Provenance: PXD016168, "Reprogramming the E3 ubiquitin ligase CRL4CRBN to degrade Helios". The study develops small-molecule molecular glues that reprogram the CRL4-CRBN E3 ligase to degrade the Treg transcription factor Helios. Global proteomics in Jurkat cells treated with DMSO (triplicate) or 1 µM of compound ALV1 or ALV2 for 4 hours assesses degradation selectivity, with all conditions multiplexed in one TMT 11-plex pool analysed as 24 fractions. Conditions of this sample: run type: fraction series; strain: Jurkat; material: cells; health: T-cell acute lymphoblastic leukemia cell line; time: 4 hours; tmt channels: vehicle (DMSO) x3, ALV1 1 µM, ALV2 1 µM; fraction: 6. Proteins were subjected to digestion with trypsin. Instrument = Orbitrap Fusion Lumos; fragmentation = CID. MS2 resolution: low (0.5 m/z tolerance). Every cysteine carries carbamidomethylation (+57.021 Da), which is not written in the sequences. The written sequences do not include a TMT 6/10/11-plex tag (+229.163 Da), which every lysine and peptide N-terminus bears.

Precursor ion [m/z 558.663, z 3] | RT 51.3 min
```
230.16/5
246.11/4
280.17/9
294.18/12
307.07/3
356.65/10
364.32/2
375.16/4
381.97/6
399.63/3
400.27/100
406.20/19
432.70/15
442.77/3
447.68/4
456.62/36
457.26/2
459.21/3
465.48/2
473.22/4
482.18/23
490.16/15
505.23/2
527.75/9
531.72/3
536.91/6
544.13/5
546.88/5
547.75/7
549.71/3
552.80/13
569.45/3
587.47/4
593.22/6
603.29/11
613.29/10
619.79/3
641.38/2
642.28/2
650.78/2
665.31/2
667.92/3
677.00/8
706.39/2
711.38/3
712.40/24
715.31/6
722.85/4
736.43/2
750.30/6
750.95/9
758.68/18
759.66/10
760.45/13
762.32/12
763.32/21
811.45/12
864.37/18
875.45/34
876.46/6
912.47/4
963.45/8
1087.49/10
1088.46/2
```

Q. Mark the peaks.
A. 665.31 = y5, 762.32 = y6 +P, 875.45 = y7 +L, 1087.49 = y9 +PD, 587.47 = b1 +K, 294.18 = b1^2+, 400.27 = b3^2+ +PD, 912.47 = b4 +L, 456.62 = b4^2+, 569.45 = b6^2+ +PQ, 619.79 = b7^2+ +T, 677.00 = b8^2+ +N, 750.30 = b9^2+ +F, 552.80 = precursor-H2O^3+, 876.46 = y7 isotope, 1088.46 = y9 isotope

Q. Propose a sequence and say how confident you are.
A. KPDLPQTNFR (99%)

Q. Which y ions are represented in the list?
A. y5, y6, y7 and y9.

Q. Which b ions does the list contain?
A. b1, b3, b4, b6, b7, b8 and b9.

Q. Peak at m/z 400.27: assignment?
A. At m/z 400.27: b3^2+, corresponding to the first 3 residues (KPD), charge 2+.